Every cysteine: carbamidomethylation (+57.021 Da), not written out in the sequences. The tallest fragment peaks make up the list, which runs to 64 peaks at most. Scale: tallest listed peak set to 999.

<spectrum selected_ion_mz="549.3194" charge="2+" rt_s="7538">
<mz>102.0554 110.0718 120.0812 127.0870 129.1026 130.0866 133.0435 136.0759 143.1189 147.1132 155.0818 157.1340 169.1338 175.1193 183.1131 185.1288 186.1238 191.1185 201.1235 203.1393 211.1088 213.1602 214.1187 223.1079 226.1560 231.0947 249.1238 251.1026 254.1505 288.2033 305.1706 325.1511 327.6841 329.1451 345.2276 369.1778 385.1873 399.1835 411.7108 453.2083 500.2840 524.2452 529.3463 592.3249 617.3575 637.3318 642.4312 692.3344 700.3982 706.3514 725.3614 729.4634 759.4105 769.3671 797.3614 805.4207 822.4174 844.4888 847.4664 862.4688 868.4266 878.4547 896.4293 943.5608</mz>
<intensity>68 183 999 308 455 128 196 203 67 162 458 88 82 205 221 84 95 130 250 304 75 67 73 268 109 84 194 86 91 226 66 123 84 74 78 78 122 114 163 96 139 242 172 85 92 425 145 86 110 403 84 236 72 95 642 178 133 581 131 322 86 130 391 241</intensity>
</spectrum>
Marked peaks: 175.1193 y1, 288.2033 y2, 345.2276 y3, 529.3463 y5, 642.4312 y6, 729.4634 y7, 844.4888 y8, 943.5608 y9, 155.0818 b2, 254.1505 b3, 369.1778 b4, 127.0870 a2, 226.1560 a3
Candidate: GPVDSLALGLR
Confidence in the match: confident, 99%
Chemical formula: C48H84N14O15 | Monoisotopic mass: 1096.6241 Da | Precursor error: +0.2 ppm | Share of listed intensity explained: 24% | Backbone bonds with an ion: 8 of 10 | Protein: Groucho/TLE N-terminal Q-rich domain-containing protein (LOC100857637, A0A8V1AA75) | Observed mass: 1096.624 Da | Stretches of unproven order: G1-P2, A7-L8

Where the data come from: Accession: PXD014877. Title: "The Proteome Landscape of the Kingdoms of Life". Sample conditions: organism: Gallus gallus; fraction: high-pH fraction 7. The protein sample was treated with trypsin for digestion. Setup: Q Exactive, HCD.